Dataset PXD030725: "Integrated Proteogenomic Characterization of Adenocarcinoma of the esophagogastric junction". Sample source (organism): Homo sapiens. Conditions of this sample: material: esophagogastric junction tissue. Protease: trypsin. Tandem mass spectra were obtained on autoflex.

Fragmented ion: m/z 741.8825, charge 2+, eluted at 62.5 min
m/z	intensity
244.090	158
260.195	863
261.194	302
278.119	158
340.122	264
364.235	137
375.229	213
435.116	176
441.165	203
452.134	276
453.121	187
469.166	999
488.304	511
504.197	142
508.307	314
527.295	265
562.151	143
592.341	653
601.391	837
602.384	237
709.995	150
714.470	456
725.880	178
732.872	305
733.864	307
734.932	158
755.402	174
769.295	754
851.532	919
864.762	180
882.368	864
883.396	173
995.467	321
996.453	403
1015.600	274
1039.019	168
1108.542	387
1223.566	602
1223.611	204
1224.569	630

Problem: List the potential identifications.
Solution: [Gln->pyro-Glu]-QNNEYHILLDIK
Match probability: 0.99
Also possible: none found

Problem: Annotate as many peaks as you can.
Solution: 260.195: y2; 340.122: b3; 364.235: internal HIL; 375.229: y3; 452.134: b4-NH3; 469.166: b4; 488.304: y4; 527.295: internal YHIL; 601.391: y5; 714.470: y6; 732.872: precursor-H2O^2; 769.295: b6; 851.532: y7; 882.368: b7; 995.467: b8; 1108.542: b9; 1223.566: b10; 1224.569: b10 M+1

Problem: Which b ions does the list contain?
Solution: b3, b4, b6, b7, b8, b9 and b10.